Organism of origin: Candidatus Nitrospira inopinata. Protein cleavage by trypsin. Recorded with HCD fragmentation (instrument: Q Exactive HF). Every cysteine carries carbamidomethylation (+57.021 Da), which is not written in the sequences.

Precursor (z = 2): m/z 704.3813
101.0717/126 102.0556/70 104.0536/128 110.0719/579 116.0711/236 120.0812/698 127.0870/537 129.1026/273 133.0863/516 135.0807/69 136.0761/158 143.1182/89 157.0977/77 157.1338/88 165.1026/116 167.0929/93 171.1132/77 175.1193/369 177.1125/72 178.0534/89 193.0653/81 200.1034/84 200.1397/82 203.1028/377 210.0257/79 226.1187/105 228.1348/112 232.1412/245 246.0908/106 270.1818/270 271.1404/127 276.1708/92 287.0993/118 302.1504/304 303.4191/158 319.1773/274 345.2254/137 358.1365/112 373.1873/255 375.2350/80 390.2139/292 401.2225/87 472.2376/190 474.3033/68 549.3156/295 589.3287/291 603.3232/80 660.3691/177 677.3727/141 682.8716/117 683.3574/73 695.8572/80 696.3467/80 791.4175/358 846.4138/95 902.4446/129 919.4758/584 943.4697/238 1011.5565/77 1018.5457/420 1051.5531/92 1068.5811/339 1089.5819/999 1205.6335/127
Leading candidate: FK(carb)AVQNQGFLGR
Confidence: weak
Other possibilities: (carb)-FKAVQNQGFLGR - very weak
Measured neutral mass: 1406.748 Da
What each peak is under the best match:
101.0717/126(immonium Q) 102.0556/70(unassigned) 104.0536/128(unassigned) 110.0719/579(unassigned) 116.0711/236(unassigned) 120.0812/698(immonium F) 127.0870/537(unassigned) 129.1026/273(unassigned) 133.0863/516(unassigned) 135.0807/69(unassigned) 136.0761/158(unassigned) 143.1182/89(internal-AV-CO) 157.0977/77(unassigned) 157.1338/88(unassigned) 165.1026/116(unassigned) 167.0929/93(unassigned) 171.1132/77(internal-AV) 175.1193/369(y1) 177.1125/72(unassigned) 178.0534/89(unassigned) 193.0653/81(unassigned) 200.1034/84(unassigned) 200.1397/82(internal-VQ-CO) 203.1028/377(unassigned) 210.0257/79(unassigned) 226.1187/105(unassigned) 228.1348/112(internal-VQ) 232.1412/245(y2) 246.0908/106(unassigned) 270.1818/270(unassigned) 271.1404/127(unassigned) 276.1708/92(unassigned) 287.0993/118(unassigned) 302.1504/304(b2-NH3) 303.4191/158(unassigned) 319.1773/274(b2) 345.2254/137(y3) 358.1365/112(unassigned) 373.1873/255(b3-NH3) 375.2350/80(unassigned) 390.2139/292(b3) 401.2225/87(unassigned) 472.2376/190(unassigned) 474.3033/68(unassigned) 549.3156/295(y5) 589.3287/291(unassigned) 603.3232/80(unassigned) 660.3691/177(unassigned) 677.3727/141(y6) 682.8716/117(unassigned) 683.3574/73(unassigned) 695.8572/80(unassigned) 696.3467/80(unassigned) 791.4175/358(y7) 846.4138/95(unassigned) 902.4446/129(y8-NH3) 919.4758/584(y8) 943.4697/238(unassigned) 1011.5565/77(unassigned) 1018.5457/420(y9) 1051.5531/92(unassigned) 1068.5811/339(unassigned) 1089.5819/999(y10) 1205.6335/127(unassigned)